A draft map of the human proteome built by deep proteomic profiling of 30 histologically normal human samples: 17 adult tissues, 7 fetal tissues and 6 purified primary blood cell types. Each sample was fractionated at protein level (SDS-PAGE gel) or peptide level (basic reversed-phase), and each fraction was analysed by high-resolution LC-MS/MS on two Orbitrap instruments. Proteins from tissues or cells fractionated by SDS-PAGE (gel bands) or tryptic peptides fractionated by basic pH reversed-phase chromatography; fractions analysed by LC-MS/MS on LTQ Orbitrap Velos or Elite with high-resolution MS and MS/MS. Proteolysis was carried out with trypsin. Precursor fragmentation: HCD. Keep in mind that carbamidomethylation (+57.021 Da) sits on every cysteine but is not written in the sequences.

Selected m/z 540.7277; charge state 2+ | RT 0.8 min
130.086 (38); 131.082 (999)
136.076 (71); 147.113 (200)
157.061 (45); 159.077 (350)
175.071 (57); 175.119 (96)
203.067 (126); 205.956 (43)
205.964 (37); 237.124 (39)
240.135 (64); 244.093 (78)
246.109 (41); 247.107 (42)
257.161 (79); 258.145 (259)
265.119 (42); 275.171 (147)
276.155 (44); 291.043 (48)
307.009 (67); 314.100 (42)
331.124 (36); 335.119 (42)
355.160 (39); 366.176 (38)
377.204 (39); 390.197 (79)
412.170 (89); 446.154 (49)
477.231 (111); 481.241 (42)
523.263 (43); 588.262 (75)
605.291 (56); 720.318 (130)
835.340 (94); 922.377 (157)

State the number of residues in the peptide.
A total of 10 residues.

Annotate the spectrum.
147.113 -> y1 +K, 275.171 -> y2 +Q, 390.197 -> y3 +D, 477.231 -> y4 +S, 605.291 -> y5 +Q, 720.318 -> y6 +D, 835.340 -> y7 +D, 922.377 -> y8 +S, 159.077 -> b2 +SA, 246.109 -> b3 +S, 130.086 -> y1-NH3, 257.161 -> y2-H2O, 258.145 -> y2-NH3, 588.262 -> y5-NH3, 131.082 -> a2, 175.071 -> internal SD-CO, 203.067 -> internal SD, 244.093 -> internal DQ, 331.124 -> internal DQS, 446.154 -> internal SDDQ

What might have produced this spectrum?
* SASDDQSDQK 99%

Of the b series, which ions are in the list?
b2 and b3.

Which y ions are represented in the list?
y1, y2, y3, y4, y5, y6, y7 and y8.